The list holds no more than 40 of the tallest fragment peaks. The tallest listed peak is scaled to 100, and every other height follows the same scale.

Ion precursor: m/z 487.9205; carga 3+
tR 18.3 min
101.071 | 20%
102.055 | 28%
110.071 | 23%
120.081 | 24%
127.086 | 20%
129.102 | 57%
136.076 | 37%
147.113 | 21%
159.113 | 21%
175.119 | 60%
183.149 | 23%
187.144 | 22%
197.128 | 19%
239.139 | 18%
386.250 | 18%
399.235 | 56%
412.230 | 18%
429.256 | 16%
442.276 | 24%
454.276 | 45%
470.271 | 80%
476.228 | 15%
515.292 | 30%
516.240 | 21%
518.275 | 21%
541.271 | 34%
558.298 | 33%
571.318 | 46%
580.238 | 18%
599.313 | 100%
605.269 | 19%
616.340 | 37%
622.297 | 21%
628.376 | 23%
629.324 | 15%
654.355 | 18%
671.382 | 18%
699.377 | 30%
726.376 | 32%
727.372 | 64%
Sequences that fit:
* RLEAEQLEK[Carbamyl]M[Oxidation]R 90%
Mods: carbamylation on K9 and oxidation on M10 | Formula: C59H104N20O21S | Theoretical neutral mass: 1460.7406 Da | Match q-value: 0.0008 | Protein match: ATP synthase F1 subunit epsilon (O3P69_017098, A0AAW0TUI9) | Location: 141-151 | Organism: Scylla paramamosain
Fragment assignments:
175.119 → y1
622.297 → y4
399.235 → b3
470.271 → b4
599.313 → b5
727.372 → b6
429.256 → y3-64
476.228 → y3-17
558.298 → y4-64
605.269 → y4-17
671.382 → y5-64
127.086 → b2-17^2
442.276 → a4
571.318 → a5
699.377 → a6
101.071 → imm. Q
102.055 → imm. E

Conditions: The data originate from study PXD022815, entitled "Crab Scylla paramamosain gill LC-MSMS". The biological source of the sample is Scylla paramamosain. Enzymatic digestion was performed using trypsin. Recorded with HCD fragmentation (instrument: Orbitrap Fusion Lumos).